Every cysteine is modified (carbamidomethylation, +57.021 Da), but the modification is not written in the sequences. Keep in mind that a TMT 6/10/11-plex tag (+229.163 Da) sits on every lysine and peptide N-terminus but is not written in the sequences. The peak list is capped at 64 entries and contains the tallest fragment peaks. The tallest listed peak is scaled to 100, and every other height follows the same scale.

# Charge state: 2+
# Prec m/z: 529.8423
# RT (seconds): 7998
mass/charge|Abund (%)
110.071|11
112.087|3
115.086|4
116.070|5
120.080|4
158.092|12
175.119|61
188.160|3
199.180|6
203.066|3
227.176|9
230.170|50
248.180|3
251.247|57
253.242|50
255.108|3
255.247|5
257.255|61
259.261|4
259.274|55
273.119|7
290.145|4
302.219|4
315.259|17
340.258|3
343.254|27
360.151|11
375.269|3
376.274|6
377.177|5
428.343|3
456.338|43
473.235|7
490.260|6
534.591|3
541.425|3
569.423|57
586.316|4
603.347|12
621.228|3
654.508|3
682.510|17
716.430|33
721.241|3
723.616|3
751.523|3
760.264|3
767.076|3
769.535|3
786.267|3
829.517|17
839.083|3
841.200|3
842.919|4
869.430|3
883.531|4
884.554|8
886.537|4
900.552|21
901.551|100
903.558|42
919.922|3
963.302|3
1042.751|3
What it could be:
1) LILLSDR	0.99
Elemental formula: C45[13C]4H88N11[15N]O13 | Calculated mass: 1057.6698 Da | Precursor mass error: +0.2 ppm | Bond coverage: 6 of 6 | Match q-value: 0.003 | Protein: glutamate synthase (ferredoxin) (MGAL_10B086331, A0A8B6E3G0) | Location: 678-684 | Organism: Mytilus galloprovincialis | Neutral mass: 1057.670 Da
Marked peaks: 112.087 is immonium R-NH3, 158.092 is y1-NH3, 175.119 is y1, 230.170 is intact tag, 273.119 is y2-NH3, 290.145 is y2, 315.259 is a1, 340.258 is internal ILL, 343.254 is b1, 360.151 is y3-NH3, 377.177 is y3, 428.343 is a2, 456.338 is b2, 473.235 is y4-NH3, 490.260 is y4, 541.425 is a3, 569.423 is b3, 586.316 is y5-NH3, 603.347 is y5, 654.508 is a4, 682.510 is b4, 716.430 is y6, 751.523 is b5-H2O, 769.535 is b5

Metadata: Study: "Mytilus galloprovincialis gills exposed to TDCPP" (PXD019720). The sample derives from Mytilus galloprovincialis. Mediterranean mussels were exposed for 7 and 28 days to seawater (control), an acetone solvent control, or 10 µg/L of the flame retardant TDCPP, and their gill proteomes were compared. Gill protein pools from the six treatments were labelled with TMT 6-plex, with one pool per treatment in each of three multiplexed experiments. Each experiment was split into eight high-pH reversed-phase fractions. Experimental condition: run type: fraction series; material: gills; mixed conditions: control, solvent control (acetone) and TDCPP 10 µg/L at 7 and 28 days; extract: high pH reversed-phase peptide fraction; fraction: fraction 7. Enzymatic digestion was performed using trypsin. Acquisition was done on LTQ Orbitrap Elite.